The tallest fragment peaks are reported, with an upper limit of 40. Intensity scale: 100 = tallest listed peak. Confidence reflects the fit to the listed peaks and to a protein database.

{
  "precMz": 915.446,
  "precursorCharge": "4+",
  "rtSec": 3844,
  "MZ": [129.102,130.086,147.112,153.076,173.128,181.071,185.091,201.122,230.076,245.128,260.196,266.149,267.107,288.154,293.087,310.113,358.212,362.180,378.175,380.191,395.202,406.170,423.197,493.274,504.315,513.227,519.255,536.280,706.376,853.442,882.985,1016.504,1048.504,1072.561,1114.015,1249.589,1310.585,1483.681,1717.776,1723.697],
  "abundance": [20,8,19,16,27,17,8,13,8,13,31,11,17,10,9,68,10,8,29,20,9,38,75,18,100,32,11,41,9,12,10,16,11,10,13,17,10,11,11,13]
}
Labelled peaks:
m/z 147.112: y1
m/z 260.196: y2
m/z 504.315: y4
m/z 706.376: y6
m/z 853.442: y7
m/z 1016.504: y8
m/z 1483.681: y12
m/z 1717.776: y14
m/z 1114.015: y19^2+
m/z 1249.589: y22^2+
m/z 181.071: b1
m/z 310.113: b2
m/z 423.197: b3
m/z 536.280: b4
m/z 1048.504: b9
m/z 129.102: y1-18
m/z 130.086: y1-17
m/z 153.076: a1
m/z 395.202: a3
m/z 185.091: internal-PS
m/z 230.076: internal-ND
m/z 245.128: internal-PF
m/z 358.212: internal-PFL
m/z 513.227: internal-PSVND
Ranking:
1) [Carbamyl]-HELLPSVNDITAVGPAHFYATNDHYFSDPFLK (0.90)
Mods: carbamylation on the N-terminus; Formula: C169H240N42O50; Calculated monoisotopic mass: 3657.7528 Da; Backbone bonds with an ion: 15 of 31; Taxon: Homo sapiens

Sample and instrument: Sample origin: Homo sapiens. Sample details: clinical group: histologically normal; time: fetal; material: testis; extract: basic reversed-phase peptide fractionation; method: basic reversed-phase fractionation, LTQ Orbitrap Elite; fraction: 17. Protease for the digest: trypsin. Ion dissociation was performed by HCD.